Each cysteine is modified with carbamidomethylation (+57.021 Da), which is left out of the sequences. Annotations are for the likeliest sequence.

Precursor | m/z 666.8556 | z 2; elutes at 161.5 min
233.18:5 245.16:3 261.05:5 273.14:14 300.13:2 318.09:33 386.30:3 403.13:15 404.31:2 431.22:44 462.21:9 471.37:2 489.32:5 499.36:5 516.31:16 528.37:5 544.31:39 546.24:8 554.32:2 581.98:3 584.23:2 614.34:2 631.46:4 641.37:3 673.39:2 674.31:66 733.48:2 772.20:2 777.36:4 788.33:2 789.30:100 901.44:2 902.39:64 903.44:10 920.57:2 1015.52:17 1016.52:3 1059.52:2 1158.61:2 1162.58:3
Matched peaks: y4+ 462.21, y6+ +PN[Deamidated] 674.31, y7+ +D 789.30, y8+ +I 902.39, y9+ +I 1015.52, y10+ +F 1162.58, y10++ 581.98, b3+ +GLF 318.09, b4+ +I 431.22, b5+ +I 544.31, b10+ 1059.52, b11+ +V 1158.61, y7-H2O++ 386.30, y9-H2O++ 499.36, b3-H2O+ 300.13, b6-H2O+ 641.37, a4+ 403.13, a5+ 516.31, y8+ M+1 903.44, y9+ M+1 1016.52
Leading candidate: GLFIIDPN[Deamidated]GMVR (very likely)
Modified residues: deamidation on N8
Monoisotopic mass: 1331.6908 Da
Matched intensity: 86%
Measured neutral mass: 1331.697 Da
Order not shown by the fragments: G1-L2, P7-N8, G9-M10

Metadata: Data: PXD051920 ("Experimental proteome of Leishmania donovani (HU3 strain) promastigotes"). The sample was prepared from Leishmania donovani. Sample details: strain: HU3; material: promastigote cells; time: mid-logarithmic growth phase; medium: RPMI with 10% fetal bovine serum and hemin. Enzyme: trypsin. Note that the instrument was LTQ Orbitrap Velos. Fragment tolerance: 0.5 m/z.